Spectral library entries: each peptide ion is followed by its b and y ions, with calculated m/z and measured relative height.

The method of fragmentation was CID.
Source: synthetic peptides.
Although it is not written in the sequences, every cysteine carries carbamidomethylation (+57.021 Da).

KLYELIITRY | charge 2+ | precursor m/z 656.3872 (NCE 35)
    '565.850','100' = b9 2+
    '1070.588','90' = y8
    '552.314','56' = y4
    '665.398','50' = y5
    '1183.672','50' = y9
    '778.482','49' = y6
    '907.525','37' = y7
    '647.376','26' = b5
    '439.230','25' = y3
    '760.460','23' = b6
    '873.544','15' = b7
    '534.292','9' = b4
    '338.182','7' = y2
    '242.186','7' = b2
    '405.250','7' = b3
    '974.592','6' = b8
    '535.798','1' = y8 2+
    '1130.693','1' = b9
    '592.340','1' = y9 2+
    '437.276','1' = b7 2+
    '487.800','1' = b8 2+
    '182.081','1' = y1
    '333.203','1' = y5 2+
    '380.734','1' = b6 2+
    '454.266','1' = y7 2+
    '324.192','1' = b5 2+

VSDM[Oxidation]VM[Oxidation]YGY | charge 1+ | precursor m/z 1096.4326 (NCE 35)
    '858.337','100' = b7
    '915.359','58' = b8
    '695.274','54' = b6
    '549.201','24' = y4
    '548.238','18' = b5
    '910.332','12' = y7
    '449.170','11' = b4
    '648.270','10' = y5
    '795.305','9' = y6
    '997.364','4' = y8
    '402.166','2' = y3

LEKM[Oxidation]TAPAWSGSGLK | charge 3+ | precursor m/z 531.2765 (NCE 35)
    '451.740','100' = y9 2+
    '902.473','43' = y9
    '690.349','36' = b6
    '522.763','24' = b9 2+
    '345.678','23' = b6 2+
    '548.304','21' = y6
    '734.383','17' = y7
    '429.723','16' = b8 2+
    '675.348','12' = y13 2+
    '461.272','11' = y5
    '367.695','8' = y7 2+
    '566.279','6' = b10 2+
    '858.439','6' = b8
    '805.420','5' = y8
    '723.358','5' = b14 2+
    '739.869','4' = y14 2+
    '487.259','4' = y10 2+
    '666.816','3' = b13 2+
    '310.160','3' = b5 2+
    '394.205','3' = b7 2+
    '619.312','2' = b5
    '403.214','2' = y8 2+
    '243.134','2' = b2
    '371.229','2' = b3
    '638.306','2' = b12 2+
    '404.250','2' = y4
    '611.300','2' = y12 2+
    '787.402','1' = b7
    '186.118','1' = b3 2+
    '159.113','1' = y3 2+
    '317.218','1' = y3
    '260.197','1' = y2
    '231.140','1' = y5 2+
    '274.656','1' = y6 2+

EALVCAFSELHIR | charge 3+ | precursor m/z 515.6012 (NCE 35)
    '566.782','100' = y9 2+
    '616.316','19' = y10 2+
    '486.767','14' = y8 2+
    '451.248','6' = y7 2+
    '672.858','5' = y11 2+
    '377.714','5' = y6 2+
    '334.198','1' = y5 2+
    '538.346','1' = y4
    '314.171','1' = b3
    '425.262','1' = y3
    '201.087','1' = b2
    '413.239','1' = b4
    '644.307','1' = b6
    '629.300','1' = b11 2+
    '708.377','1' = y12 2+
    '878.408','1' = b8
    '901.489','1' = y7
    '175.119','1' = y1
    '791.376','1' = b7
    '288.203','1' = y2
    '685.842','1' = b12 2+
    '972.526','1' = y8
    '1007.450','1' = b9

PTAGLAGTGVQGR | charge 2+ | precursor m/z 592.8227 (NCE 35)
    '674.358','100' = y7
    '745.395','95' = y8
    '511.287','32' = b6
    '986.538','30' = y11
    '516.289','25' = y5
    '915.501','23' = y10
    '440.250','22' = b5
    '617.337','15' = y6
    '858.479','11' = y9
    '360.199','11' = y3
    '327.166','7' = b4
    '669.357','6' = b8
    '825.446','5' = b10
    '199.108','5' = b2
    '459.267','5' = y4
    '270.145','5' = b3
    '568.309','4' = b7
    '493.773','4' = y11 2+
    '953.505','4' = b11
    '1087.585','4' = y12
    '232.140','3' = y2
    '544.296','3' = y12 2+
    '309.172','2' = y6 2+
    '726.378','2' = b9
    '1010.527','1' = b12
    '175.119','1' = y1
    '458.254','1' = y10 2+
    '429.743','1' = y9 2+
    '373.201','1' = y8 2+